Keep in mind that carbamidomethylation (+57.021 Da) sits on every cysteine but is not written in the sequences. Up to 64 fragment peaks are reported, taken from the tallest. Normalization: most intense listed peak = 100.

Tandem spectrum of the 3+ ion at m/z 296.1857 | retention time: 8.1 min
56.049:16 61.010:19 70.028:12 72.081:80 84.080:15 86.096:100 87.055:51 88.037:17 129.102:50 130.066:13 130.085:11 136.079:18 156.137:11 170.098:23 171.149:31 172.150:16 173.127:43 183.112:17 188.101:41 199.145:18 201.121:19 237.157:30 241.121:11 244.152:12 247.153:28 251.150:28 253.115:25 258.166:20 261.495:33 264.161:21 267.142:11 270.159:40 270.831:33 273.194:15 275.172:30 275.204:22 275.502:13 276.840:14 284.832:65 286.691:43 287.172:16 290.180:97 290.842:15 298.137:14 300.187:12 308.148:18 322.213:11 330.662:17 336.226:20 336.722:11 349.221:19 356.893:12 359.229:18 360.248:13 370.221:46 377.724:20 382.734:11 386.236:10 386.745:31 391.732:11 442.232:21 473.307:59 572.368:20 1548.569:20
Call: NTVVPTKK
Certainty: strong
Mods: none; Elemental formula: C39H71N11O12; Calculated monoisotopic mass: 885.5284 Da; Intensity explained: 38%; Bond coverage: 5 of 7; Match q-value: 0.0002; Organism: Homo sapiens; Order not fixed by the main ion series: P5-T6
Peak labels:
56.049 16 n/a
61.010 19 n/a
70.028 12 n/a
72.081 80 imm(V)
84.080 15 imm(K-NH3)
86.096 100 n/a
87.055 51 a1
88.037 17 n/a
129.102 50 y1-H2O
130.066 13 n/a
130.085 11 y1-NH3
136.079 18 n/a
156.137 11 n/a
170.098 23 n/a
171.149 31 n/a
172.150 16 n/a
173.127 43 n/a
183.112 17 n/a
188.101 41 a2
199.145 18 n/a
201.121 19 n/a
237.157 30 y4^2
241.121 11 n/a
244.152 12 n/a
247.153 28 n/a
251.150 28 n/a
253.115 25 n/a
258.166 20 y7^3
261.495 33 n/a
264.161 21 n/a
267.142 11 n/a
270.159 40 n/a
270.831 33 n/a
273.194 15 n/a
275.172 30 n/a
275.204 22 y2
275.502 13 n/a
276.840 14 n/a
284.832 65 n/a
286.691 43 y5^2
287.172 16 a3
290.180 97 prec-H2O^3
290.842 15 n/a
298.137 14 b3-NH3
300.187 12 n/a
308.148 18 n/a
322.213 11 n/a
330.662 17 n/a
336.226 20 y6^2
336.722 11 n/a
349.221 19 n/a
356.893 12 n/a
359.229 18 y3-NH3
360.248 13 n/a
370.221 46 n/a
377.724 20 n/a
382.734 11 n/a
386.236 10 n/a
386.745 31 y7^2
391.732 11 n/a
442.232 21 n/a
473.307 59 y4
572.368 20 y5
1548.569 20 n/a

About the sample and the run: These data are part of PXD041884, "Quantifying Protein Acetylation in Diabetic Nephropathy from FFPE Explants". Sample from Homo sapiens. Proteolytic enzyme: trypsin. Mass spectrometer 6550 iFunnel Q-TOF LC/MS, fragmentation CID.